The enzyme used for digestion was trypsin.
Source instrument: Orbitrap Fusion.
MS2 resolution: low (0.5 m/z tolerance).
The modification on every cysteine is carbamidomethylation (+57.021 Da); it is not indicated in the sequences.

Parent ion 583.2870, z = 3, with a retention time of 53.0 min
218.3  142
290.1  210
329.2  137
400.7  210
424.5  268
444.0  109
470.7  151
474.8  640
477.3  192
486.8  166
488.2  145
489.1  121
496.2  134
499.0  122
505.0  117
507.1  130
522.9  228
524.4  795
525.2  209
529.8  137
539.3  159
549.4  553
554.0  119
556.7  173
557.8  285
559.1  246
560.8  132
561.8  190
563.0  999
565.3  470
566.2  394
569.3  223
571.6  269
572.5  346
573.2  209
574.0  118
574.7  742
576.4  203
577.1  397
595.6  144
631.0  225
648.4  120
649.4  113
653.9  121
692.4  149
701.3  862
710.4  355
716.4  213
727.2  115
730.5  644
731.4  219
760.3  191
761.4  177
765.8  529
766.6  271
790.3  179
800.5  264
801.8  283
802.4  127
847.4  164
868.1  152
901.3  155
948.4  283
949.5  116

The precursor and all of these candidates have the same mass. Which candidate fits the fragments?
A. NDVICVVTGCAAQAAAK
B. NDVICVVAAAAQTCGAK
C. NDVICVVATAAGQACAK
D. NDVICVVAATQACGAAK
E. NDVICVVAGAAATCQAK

(A)
Matched ions (b and y): 17 for A, 11 for B, 12 for C, 12 for D and 11 for E.

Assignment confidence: 99%
Peaks accounted for: 701.3 [b(6)], 524.4 [y(11)^2], 730.5 [b(14)^2], 474.8 [y(10)^2], 765.8 [b(15)^2], 710.4 [y(14)^2], 948.4 [y(10)], 424.5 [y(9)^2], 800.5 [b(7)], 631.0 [b(12)^2], 790.3 [y(8)], 847.4 [y(9)], 901.3 [b(8)], 488.2 [y(5)], 218.3 [y(2)], 329.2 [b(3)], 653.9 [y(13)^2], 574.0 [y(12)^2], 949.5 [y(10) iso1]